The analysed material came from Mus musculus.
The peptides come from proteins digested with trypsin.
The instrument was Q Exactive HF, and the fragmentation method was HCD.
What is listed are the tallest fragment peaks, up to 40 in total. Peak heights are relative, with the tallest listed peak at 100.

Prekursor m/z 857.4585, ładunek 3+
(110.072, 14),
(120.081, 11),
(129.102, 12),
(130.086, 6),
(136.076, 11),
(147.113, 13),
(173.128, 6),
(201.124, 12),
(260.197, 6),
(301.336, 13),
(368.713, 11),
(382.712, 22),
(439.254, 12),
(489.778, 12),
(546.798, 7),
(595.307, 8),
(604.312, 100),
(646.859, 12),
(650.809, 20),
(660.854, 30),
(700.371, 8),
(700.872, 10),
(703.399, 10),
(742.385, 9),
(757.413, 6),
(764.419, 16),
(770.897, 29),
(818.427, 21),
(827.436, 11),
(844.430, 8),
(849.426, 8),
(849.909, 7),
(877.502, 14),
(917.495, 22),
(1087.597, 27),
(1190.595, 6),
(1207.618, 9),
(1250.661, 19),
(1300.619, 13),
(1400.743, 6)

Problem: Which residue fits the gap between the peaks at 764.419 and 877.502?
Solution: They sit 113.083 apart, and that matches leucine or isoleucine (L/I) (residue mass 113.084).

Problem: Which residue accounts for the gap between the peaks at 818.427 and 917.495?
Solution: The gap comes to 99.068. The residue that fits is valine (V), residue mass 99.068.

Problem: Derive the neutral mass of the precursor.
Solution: Applying (m/z − 1.00728) × 3 yields 2569.354 Da.

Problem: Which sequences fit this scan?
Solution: NLRVGSHITGGDIYGIVN[Deamidated]ENSLIK
Posterior probability: 0.95
Other possibilities: n/a

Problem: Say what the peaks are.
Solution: {"604.31": "b12^2+", "660.85": "b13^2+", "770.90": "b15^2+", "1087.60": "y10", "917.50": "y8", "382.71": "b7^2+", "818.43": "y7", "1250.66": "y11", "764.42": "b7", "877.50": "b8", "110.07": "H immonium", "147.11": "y1", "439.25": "b8^2+", "201.12": "internal SL", "489.78": "b9^2+", "129.10": "y1-H2O", "136.08": "Y immonium", "827.44": "b16^2+", "703.40": "y6", "742.39": "b14^2+", "1207.62": "b12", "595.31": "b12-H2O^2+", "546.80": "b11^2+", "260.20": "y2", "1190.60": "b12-NH3", "173.13": "internal SL-CO", "130.09": "y1-NH3"}

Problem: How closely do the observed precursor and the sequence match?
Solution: Taking 857.4573 as the calculated m/z, the error equals +1.4 ppm.